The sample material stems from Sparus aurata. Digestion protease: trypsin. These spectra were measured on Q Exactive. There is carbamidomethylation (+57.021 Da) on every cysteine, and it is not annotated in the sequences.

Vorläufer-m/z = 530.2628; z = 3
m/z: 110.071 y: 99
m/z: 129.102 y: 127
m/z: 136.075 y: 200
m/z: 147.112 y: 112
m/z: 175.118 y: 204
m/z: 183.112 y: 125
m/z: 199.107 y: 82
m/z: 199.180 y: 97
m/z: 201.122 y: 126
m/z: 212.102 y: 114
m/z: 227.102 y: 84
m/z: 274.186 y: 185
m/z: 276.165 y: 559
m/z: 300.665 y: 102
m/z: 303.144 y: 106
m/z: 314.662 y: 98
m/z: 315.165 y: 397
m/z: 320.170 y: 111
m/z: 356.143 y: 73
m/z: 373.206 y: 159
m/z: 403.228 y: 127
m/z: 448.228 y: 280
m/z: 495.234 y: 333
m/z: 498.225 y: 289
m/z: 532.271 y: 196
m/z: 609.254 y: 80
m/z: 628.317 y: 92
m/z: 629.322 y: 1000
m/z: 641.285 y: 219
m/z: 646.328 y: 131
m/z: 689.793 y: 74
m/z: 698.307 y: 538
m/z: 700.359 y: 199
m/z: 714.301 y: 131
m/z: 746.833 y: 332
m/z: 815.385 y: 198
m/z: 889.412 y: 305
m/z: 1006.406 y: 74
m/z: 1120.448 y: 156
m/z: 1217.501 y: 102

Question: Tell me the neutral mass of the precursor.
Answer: 1587.767 Da. Working: subtract the proton mass 1.00728 from the m/z, then multiply by 3.

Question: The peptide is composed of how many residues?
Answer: It contains 13 residues.

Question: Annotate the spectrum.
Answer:
136.075: Y immonium
175.118: y1
199.107: internal-PT
227.102: internal-PE
274.186: y2
303.144: b2-NH3
314.662: b5-H2O(2+)
315.165: y5(2+)
320.170: b2
356.143: internal-PEE
403.228: y3
448.228: b3
532.271: y4
628.317: b5-H2O
629.322: y5
646.328: b5
700.359: y6
815.385: y7
889.412: b7

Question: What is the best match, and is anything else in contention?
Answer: YRQPTQDAPEEVR, confident, 99%

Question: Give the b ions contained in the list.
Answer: b2, b3, b5 and b7.

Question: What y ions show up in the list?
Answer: y1, y2, y3, y4, y5, y6 and y7.

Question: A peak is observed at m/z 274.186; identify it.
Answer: Identity of m/z 274.186: y2 - the last 2 residues (VR), charge 1+.

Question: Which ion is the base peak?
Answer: That peak, m/z 629.322, is y5: the last 5 residues (PEEVR), charge 1+.